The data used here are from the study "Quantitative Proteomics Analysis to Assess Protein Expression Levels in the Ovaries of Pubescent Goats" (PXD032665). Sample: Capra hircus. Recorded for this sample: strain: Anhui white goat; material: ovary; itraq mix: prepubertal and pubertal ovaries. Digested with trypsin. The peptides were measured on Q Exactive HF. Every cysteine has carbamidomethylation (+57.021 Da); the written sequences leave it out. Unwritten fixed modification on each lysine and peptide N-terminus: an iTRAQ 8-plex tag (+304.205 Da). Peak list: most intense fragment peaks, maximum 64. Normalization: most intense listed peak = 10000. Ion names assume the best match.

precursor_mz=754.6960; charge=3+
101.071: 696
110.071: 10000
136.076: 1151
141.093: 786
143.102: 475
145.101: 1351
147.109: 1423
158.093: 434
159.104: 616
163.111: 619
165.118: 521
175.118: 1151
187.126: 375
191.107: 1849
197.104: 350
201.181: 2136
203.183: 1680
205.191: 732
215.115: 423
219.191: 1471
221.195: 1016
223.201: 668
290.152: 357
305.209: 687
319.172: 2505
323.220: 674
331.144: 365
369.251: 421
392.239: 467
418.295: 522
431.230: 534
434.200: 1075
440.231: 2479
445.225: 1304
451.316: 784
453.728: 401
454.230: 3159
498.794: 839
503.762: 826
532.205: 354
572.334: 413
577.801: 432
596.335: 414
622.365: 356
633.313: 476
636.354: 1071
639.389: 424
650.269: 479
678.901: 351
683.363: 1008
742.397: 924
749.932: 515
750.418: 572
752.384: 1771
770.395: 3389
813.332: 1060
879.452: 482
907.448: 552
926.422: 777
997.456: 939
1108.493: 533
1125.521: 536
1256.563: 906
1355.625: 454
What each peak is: 175.118 -> y1 +R, 319.172 -> y3 +SG, 434.200 -> y4 +D, 650.269 -> y6 +TD, 813.332 -> y7 +Y, 926.422 -> y8 +I, 997.456 -> y9 +A, 1125.521 -> y10 +Q, 1256.563 -> y11 +M, 1355.625 -> y12 +V, 392.239 -> b1 +S, 596.335 -> b3 +FG, 683.363 -> b4 +S, 770.395 -> b5 +S, 907.448 -> b6 +H, 454.230 -> b6 2+, 503.762 -> b7 2+ +V, 633.313 -> b9 2+ +MQ, 158.093 -> y1-NH3, 215.115 -> y2-NH3, 532.205 -> y5-NH3, 1108.493 -> y10-NH3, 752.384 -> b5-H2O, 445.225 -> b6-H2O 2+, 742.397 -> a5, 331.144 -> int. MQA, 101.071 -> Q immonium, 110.071 -> H immonium, 136.076 -> Y immonium, 305.209 -> tag ion
Call: SFGSSHVMQAIYTDDSGR (firm, 99%)
Formula: C89[13C]7H148N27[15N]O33S
Species: Capra hircus
Order not shown by the fragments: F2-G3, T13-D14, S16-G17